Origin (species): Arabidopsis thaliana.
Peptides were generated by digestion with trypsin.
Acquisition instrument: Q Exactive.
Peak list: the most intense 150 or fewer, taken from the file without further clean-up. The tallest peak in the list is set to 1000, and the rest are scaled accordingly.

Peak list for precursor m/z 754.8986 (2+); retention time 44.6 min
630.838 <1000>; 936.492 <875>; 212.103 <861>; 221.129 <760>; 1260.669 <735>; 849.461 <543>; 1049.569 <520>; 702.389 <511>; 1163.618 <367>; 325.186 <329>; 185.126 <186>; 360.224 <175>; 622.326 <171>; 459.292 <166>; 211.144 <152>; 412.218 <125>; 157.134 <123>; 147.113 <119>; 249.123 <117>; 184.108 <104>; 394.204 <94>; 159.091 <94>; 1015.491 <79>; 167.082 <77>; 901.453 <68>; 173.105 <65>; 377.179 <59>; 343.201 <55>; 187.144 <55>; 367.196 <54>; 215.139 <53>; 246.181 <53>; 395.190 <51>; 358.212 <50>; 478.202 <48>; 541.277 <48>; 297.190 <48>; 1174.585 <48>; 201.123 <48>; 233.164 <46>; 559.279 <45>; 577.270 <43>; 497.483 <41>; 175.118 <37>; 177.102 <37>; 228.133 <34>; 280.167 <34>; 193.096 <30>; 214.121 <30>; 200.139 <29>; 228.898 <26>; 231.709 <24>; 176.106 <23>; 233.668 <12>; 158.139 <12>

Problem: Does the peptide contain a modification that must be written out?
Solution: Nope.

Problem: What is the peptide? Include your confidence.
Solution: TFPNLSFGWVNVK
Confidence: 99%

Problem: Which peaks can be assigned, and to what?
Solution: 147.113 = y(1), 246.181 = y(2), 360.224 = y(3), 459.292 = y(4), 702.389 = y(6), 849.461 = y(7), 936.492 = y(8), 1049.569 = y(9), 1163.618 = y(10), 1260.669 = y(11), 630.838 = y(11)++, 249.123 = b(2), 343.201 = y(3)-NH3, 622.326 = y(11)-NH3++, 221.129 = a(2), 184.108 = int. PN-CO, 200.139 = int. NL-CO, 201.123 = int. LS, 212.103 = int. PN, 228.133 = int. NL, 325.186 = int. PNL, 412.218 = int. PNLS, 159.091 = immonium W